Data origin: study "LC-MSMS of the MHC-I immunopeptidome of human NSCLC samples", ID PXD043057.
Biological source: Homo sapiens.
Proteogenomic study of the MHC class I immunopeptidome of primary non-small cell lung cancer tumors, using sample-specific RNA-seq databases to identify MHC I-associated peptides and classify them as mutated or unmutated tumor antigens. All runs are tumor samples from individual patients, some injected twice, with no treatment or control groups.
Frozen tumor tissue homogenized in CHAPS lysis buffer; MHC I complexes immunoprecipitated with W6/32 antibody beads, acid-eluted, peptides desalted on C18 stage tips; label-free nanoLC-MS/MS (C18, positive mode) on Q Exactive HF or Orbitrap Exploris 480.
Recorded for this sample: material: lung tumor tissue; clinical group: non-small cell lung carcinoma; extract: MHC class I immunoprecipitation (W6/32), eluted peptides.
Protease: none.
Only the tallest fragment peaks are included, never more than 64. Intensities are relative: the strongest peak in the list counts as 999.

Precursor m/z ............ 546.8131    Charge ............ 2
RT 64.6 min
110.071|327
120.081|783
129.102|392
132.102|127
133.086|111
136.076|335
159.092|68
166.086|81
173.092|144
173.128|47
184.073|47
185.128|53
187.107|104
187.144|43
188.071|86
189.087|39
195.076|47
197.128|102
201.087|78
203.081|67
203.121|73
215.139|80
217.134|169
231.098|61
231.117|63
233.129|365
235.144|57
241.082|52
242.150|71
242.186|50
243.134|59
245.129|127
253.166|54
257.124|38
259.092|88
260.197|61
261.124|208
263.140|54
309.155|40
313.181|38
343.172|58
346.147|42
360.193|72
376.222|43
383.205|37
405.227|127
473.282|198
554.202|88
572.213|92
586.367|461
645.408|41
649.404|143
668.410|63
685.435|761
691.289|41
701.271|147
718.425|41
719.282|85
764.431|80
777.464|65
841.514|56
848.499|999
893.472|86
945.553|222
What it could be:
* FPYVLLRNA, probability 99%
PTMs: none
Calculated monoisotopic mass: 1091.6128 Da
Precursor mass error: -1.0 ppm
Explained intensity: 56%
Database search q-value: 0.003
Neutral mass: 1091.612 Da
Peak assignments:
848.499,y7
120.081,immonium F
685.435,y6
586.367,y5
233.129,PY-CO internal
136.076,immonium Y
945.553,y8
261.124,PY internal
473.282,y4
217.134,a2
245.129,b2
360.193,PYV internal
668.410,y6-NH3
343.172,y3-NH3
235.144,YV-CO internal
263.140,YV internal
376.222,YVL internal